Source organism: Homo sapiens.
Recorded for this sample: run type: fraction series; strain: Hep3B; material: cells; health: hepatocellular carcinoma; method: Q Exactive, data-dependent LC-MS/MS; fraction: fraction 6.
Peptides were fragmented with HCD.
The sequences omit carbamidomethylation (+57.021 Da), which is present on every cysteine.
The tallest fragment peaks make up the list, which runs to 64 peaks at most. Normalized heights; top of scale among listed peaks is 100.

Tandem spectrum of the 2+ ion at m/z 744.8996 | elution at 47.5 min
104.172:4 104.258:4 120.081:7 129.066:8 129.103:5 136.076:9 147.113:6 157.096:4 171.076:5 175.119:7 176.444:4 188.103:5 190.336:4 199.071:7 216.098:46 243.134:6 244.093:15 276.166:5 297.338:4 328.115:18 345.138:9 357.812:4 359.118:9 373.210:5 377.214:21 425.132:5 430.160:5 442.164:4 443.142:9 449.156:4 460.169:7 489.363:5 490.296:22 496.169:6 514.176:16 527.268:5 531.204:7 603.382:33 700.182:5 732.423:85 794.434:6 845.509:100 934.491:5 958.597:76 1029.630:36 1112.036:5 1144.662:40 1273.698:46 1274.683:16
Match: TNEDALIEILTTR (prob. 0.99)
Elemental formula: C63H109N17O24 | Monoisotopic mass: 1487.7831 Da | Matched intensity: 81% | Bond coverage: 11 of 12 | Protein match: Annexin A3 (ANXA3, P12429) | Position in protein: 108-120 | Taxon: Homo sapiens | Order not fixed by the main ion series: T1-N2
Peak labels: 175.119 is y1+; 276.166 is y2+; 377.214 is y3+; 490.296 is y4+; 603.382 is y5+; 732.423 is y6+; 845.509 is y7+; 958.597 is y8+; 1029.630 is y9+; 1144.662 is y10+; 1273.698 is y11+; 216.098 is b2+; 345.138 is b3+; 460.169 is b4+; 531.204 is b5+; 199.071 is b2-NH3+; 328.115 is b3-NH3+; 443.142 is b4-NH3+; 514.176 is b5-NH3+; 188.103 is a2+; 243.134 is internal IE; 244.093 is internal NE; 359.118 is internal NED